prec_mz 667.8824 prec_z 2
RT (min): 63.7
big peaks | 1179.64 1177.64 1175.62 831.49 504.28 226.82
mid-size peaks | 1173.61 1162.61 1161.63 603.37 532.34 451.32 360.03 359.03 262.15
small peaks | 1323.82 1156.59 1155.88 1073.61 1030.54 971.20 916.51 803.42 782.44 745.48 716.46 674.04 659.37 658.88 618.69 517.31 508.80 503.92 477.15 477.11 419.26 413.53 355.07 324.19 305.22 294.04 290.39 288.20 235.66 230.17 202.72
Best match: [TMTpro]-NLALN[Deamidated]IESR, secure, 99%
Formula: C51[13C]7H100N14[15N]2O19 | Monoisotopic mass: 1333.7526 Da | Precursor mass error: -1.8 ppm | Explained intensity: 29% | Neutral mass: 1333.750 Da
Interpreted peaks: 262.15 y2, 305.22 cleaved tag, 419.26 b1, 504.28 y4, 532.34 b2, 603.37 b3, 658.88 prec-H2O(2+), 659.37 prec-NH3(2+), 716.46 b4, 803.42 y7, 831.49 b5, 916.51 y8, 1073.61 b7

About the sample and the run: The proteins underwent trypsin digestion. Acquisition instrument: Orbitrap Fusion Lumos.